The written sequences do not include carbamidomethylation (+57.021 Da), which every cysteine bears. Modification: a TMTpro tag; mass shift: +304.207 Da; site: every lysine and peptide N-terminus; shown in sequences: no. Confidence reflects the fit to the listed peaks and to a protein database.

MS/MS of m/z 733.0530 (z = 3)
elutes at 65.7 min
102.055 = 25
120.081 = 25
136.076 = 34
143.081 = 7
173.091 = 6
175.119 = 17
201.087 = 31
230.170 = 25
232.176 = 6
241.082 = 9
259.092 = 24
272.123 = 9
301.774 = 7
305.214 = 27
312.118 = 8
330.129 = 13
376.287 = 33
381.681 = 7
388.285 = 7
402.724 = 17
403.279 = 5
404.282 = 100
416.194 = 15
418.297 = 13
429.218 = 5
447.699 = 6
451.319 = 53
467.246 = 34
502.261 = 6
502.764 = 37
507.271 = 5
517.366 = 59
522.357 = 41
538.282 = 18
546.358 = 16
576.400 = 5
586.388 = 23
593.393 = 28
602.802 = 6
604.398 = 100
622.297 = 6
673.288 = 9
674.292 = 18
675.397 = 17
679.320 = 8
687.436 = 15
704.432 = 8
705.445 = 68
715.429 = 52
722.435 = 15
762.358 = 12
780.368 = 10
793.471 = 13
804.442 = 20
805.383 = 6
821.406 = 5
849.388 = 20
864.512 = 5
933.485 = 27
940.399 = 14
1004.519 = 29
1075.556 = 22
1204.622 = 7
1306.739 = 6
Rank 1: LQEEEAAEEAAEAAK (confidence 99%)
Modified residues: only the fixed ones; Monoisotopic mass: 2196.1407 Da; Mass error: -1.6 ppm; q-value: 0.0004; Neutral mass: 2196.137 Da; Residues the ladder does not order: none
Peak assignments: y1 = 451.32, y2 = 522.36, b6 = 1004.52, y3 = 593.39, b5 = 933.49, whole tag = 305.21, Imm-E = 102.06, b7 = 1075.56, b4 = 804.44, b3 = 675.40, b2 = 546.36, y4 = 722.44, internal-EEA = 330.13, y5 = 793.47, b1 = 418.30, internal-EAA = 272.12, y4-H2O = 704.43, internal-EEA-H2O = 312.12, y6 = 864.51

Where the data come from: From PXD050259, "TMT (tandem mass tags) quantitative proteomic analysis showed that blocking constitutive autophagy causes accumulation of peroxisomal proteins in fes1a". In terms of species, the sample is from Arabidopsis thaliana. Sample conditions: material: seedlings; medium: MS solid medium. Peptides were produced with trypsin as the protease. Instrument: Q Exactive HF (fragmentation by HCD).